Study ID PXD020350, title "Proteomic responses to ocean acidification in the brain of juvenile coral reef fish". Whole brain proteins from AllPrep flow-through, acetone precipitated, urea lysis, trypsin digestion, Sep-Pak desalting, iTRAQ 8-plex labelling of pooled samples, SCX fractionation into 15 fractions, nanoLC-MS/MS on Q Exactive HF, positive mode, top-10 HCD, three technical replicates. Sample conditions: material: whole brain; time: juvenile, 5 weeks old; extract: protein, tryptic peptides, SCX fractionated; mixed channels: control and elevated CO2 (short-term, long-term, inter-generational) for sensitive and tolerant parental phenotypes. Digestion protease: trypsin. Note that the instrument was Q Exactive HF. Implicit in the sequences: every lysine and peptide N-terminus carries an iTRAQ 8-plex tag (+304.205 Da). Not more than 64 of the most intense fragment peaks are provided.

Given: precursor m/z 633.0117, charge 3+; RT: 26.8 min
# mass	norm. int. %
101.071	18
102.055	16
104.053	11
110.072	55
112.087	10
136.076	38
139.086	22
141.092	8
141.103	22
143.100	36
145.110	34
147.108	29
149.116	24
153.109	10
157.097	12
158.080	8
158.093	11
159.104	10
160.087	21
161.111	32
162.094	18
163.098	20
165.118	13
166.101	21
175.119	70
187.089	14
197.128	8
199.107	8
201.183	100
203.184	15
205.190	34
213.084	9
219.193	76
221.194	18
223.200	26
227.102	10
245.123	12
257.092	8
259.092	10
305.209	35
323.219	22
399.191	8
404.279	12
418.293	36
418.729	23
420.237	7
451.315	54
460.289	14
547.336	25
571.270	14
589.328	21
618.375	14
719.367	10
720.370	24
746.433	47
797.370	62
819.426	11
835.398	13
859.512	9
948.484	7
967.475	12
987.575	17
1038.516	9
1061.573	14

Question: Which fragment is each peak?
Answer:
- 175.119: y1 +R
- 571.270: y4 +MQH
- 797.370: y6 +PE
- 399.191: y6++
- 967.475: y8 +GI
- 1038.516: y9 +A
- 418.293: b1 +L
- 547.336: b2 +E
- 618.375: b3 +A
- 746.433: b4 +Q
- 859.512: b5 +L
- 987.575: b7 +AG
- 158.093: y1-NH3
- 101.071: immonium Q
- 102.055: immonium E
- 104.053: immonium M
- 110.072: immonium H
- 112.087: immonium R-NH3

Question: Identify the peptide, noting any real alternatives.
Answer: LEAQLAGIPEMQHR (confidence 99%)

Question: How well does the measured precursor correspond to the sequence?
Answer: The m/z calculates to 633.0138, so the error is -3.2 ppm.